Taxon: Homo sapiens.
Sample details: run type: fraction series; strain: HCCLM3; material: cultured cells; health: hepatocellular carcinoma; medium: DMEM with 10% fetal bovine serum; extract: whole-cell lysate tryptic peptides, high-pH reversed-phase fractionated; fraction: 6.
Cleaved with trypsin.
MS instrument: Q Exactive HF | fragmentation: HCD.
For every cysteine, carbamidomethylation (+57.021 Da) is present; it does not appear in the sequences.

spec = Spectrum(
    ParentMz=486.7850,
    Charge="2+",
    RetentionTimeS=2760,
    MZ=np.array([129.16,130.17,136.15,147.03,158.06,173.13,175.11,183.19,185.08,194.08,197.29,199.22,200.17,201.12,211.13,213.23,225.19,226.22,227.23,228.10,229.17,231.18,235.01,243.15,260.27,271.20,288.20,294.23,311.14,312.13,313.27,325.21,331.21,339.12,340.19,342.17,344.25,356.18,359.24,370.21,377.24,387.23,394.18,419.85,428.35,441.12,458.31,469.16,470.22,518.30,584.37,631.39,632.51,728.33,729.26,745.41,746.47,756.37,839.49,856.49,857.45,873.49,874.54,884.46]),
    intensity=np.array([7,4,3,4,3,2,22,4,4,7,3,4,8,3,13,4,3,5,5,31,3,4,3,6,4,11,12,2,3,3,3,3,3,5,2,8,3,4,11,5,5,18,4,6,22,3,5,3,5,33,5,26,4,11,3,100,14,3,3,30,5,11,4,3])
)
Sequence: VQNLMVLR 99%
PTMs: none
Formula: C42H77N13O11S
Theoretical neutral mass: 971.5586 Da
Explained intensity: 43%
Backbone bonds with an ion: 6 of 7
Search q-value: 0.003
Organism: Homo sapiens
Measured neutral mass: 971.555 Da
Annotated peaks: 175.11 (y1), 288.20 (y2), 342.17 (b3), 518.30 (y4), 631.39 (y5), 745.41 (y6), 856.49 (y7-NH3), 873.49 (y7)